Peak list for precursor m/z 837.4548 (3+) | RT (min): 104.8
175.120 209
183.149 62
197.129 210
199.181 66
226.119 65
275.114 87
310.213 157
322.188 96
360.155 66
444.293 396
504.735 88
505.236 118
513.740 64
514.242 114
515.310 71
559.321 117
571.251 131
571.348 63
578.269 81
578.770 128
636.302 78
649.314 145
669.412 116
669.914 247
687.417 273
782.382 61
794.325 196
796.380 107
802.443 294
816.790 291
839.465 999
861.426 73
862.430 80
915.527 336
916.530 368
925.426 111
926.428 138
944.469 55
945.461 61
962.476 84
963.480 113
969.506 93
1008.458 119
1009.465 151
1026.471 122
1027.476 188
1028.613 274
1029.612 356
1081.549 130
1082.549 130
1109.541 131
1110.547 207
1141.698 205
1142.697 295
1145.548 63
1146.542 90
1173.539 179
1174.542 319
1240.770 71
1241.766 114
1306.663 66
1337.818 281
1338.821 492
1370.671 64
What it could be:
* RM[Oxidation]PTFFETFPVLLLDKDGIVR | 0.99
Modified residues: oxidation on M2
Molecular formula: C117H184N28O31S
Error: +0.9 ppm
Explained intensity: 45%
Cleavages seen: 14 of 20
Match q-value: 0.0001
From protein: Photosystem II CP47 reaction center protein (psbB, P37255)
Protein positions: 358-378
Organism: Chlamydomonas reinhardtii
Observed mass: 2509.343 Da
Residues whose order the peaks leave open: R1-F5, G18-V20
What each peak is: 175.120 = y1, 444.293 = y4, 559.321 = y5, 687.417 = y6, 802.443 = y7, 915.527 = y8, 1028.613 = y9, 1141.698 = y10, 571.348 = y10^2+, 1240.770 = y11, 1337.818 = y12, 669.412 = y12^2+, 649.314 = b5, 796.380 = b6, 925.426 = b7, 1026.471 = b8, 513.740 = b8^2+, 1173.539 = b9, 861.426 = b7-CH4SO, 962.476 = b8-CH4SO, 1008.458 = b8-H2O, 504.735 = b8-H2O^2+, 1109.541 = b9-CH4SO, 578.269 = b9-H2O^2+, 1145.548 = a9, 310.213 = PVL internal, 862.430 = b7-CH4SO isotope, 916.530 = y8 isotope, 1009.465 = b8-H2O isotope, 1146.542 = a9 isotope

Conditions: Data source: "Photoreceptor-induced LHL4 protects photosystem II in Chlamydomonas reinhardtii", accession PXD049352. The biological material was derived from Chlamydomonas reinhardtii. Proteolysis was carried out with trypsin. Data acquired on Orbitrap Exploris 480.